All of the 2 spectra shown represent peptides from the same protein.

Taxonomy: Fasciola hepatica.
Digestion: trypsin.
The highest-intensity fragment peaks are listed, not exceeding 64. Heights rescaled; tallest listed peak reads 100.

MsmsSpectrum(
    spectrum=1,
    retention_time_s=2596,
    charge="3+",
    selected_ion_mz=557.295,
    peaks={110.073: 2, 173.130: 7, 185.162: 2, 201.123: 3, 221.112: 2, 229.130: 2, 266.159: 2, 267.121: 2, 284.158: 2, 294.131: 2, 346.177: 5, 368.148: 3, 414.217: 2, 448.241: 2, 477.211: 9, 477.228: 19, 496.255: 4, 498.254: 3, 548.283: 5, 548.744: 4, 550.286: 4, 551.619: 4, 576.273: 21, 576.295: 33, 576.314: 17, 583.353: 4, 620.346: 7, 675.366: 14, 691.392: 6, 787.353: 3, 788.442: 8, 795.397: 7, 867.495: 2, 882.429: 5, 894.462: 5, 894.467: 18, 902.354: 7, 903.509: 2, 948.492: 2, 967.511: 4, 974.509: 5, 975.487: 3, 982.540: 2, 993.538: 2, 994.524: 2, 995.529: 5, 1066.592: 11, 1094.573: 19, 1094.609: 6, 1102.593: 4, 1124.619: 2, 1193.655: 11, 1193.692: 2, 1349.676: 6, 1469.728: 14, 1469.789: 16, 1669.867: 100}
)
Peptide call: SITEHKADLVVMGNR
Confidence in the match: 0.99
Close rivals: n/a
Fragment assignments: 110.07 [Imm-H], 173.13 [a(2)], 201.12 [b(2)], 284.16 [b(3)-H2O], 346.18 [y(3)], 477.23 [y(4)], 496.26 [internal TEHK], 498.25 [b(9)++], 551.62 [prec-NH3+++], 576.30 [y(5)], 620.35 [y(11)++], 675.37 [y(6)], 788.44 [y(7)], 882.43 [b(8)], 974.51 [y(9)], 995.53 [b(9)], 1066.59 [a(10)], 1094.57 [b(10)], 1102.59 [y(10)], 1193.66 [b(11)], 1469.73 [y(13)], 1669.87 [prec]

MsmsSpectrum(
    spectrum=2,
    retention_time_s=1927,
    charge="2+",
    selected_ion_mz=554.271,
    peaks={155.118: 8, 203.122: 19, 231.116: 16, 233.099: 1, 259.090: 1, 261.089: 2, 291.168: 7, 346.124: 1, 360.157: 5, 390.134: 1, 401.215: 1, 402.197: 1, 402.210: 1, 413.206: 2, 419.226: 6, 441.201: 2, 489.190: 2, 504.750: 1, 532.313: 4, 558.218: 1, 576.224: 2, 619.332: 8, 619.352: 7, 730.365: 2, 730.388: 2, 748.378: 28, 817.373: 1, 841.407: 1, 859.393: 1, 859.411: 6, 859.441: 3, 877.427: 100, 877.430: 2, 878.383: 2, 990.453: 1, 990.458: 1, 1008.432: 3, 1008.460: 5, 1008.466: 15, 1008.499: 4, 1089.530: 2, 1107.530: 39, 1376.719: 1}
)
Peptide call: VMEESIQSGK
Confidence in the match: 0.99
Close rivals: n/a
Fragment assignments: 203.12 [a(2)], 231.12 [b(2)], 259.09 [internal EE], 261.09 [internal ME], 291.17 [y(3)], 346.12 [internal EES], 360.16 [b(3)], 390.13 [internal MEE], 401.22 [y(4)-H2O], 402.20 [y(4)-NH3], 419.23 [y(4)], 532.31 [y(5)], 558.22 [b(5)-H2O], 576.22 [b(5)], 619.33 [y(6)], 730.37 [y(7)-H2O], 748.38 [y(7)], 817.37 [b(7)], 859.41 [y(8)-H2O], 877.43 [y(8)], 990.46 [y(9)-H2O], 1008.47 [y(9)], 1107.53 [prec]

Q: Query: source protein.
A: Stress response protein nhaX (D915_005208, A0A2H1CA34).

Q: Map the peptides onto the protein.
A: VMEESIQSGK (78-87), SITEHKADLVVMGNR (121-135).

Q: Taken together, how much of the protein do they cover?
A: 25 of the 169 residues, or 15%.